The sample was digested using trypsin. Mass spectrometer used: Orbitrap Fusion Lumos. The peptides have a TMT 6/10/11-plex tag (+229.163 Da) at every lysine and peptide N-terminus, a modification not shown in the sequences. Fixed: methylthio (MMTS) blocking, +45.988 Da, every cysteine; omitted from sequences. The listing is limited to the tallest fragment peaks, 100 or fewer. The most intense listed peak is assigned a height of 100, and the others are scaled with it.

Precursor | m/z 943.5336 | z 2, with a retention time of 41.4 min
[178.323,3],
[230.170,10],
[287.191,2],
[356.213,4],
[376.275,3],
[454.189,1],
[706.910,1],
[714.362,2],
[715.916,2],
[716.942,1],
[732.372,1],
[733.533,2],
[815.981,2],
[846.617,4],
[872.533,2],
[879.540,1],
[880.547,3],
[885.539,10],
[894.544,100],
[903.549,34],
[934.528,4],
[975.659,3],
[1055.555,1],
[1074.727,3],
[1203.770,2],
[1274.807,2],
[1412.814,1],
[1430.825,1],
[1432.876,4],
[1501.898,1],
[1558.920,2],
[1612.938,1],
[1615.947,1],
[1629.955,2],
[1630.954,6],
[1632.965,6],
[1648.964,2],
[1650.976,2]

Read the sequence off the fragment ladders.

Since the precursor at m/z 943.5336 has charge 2+, its neutral mass is 1885.053 Da.

Beginning at water plus a proton (19.018), read the y ions from the C-terminus:
y1 376.275: +357.257 = K(+229.16)
y2 733.533: +357.258 = K(+229.16)
y3 846.617: +113.084 = L/I
y4 975.659: +129.042 = E
y5 1074.727: +99.068 = V
y6 1203.770: +129.043 = E
y7 1274.807: +71.037 = A
y9 1432.876: +158.069 = a gap that may be A + S, or G + T (this step gives no order)
From the last y ion to the intact peptide (MH+): 453.18 = unidentified residues

From the N-terminus, the b series, with one proton (1.007) as its origin:
b1 287.191: +286.184 = G with the terminal +229.16
b2 454.189: +166.998 = S(+79.97)

Combined: GS[Phospho]<gap 158.069>AEVELKK. These steps give only the mass of each gap. I and L are not distinguished.

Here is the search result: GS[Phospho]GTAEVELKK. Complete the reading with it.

GT accounts for the 158.069 gap (calc. 158.069).
The whole peptide comes to 1885.053 Da, against 1885.053 measured.

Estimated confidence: secure
What each peak is: 894.544 = prec-H3PO4++, 230.170 = whole tag, 356.213 = b2-H3PO4+, 934.528 = prec-H2O++, 846.617 = y3+, 1432.876 = y9+, 376.275 = y1+, 1074.727 = y5+, 975.659 = y4+, 733.533 = y2+, 714.362 = b6-H3PO4+, 1274.807 = y7+, 287.191 = b1+, 1203.770 = y6+, 716.942 = y9++, 706.910 = b10-H3PO4++, 1412.814 = b10-H3PO4+, 1055.555 = b9-H3PO4+, 1501.898 = y10-H3PO4+, 454.189 = b2+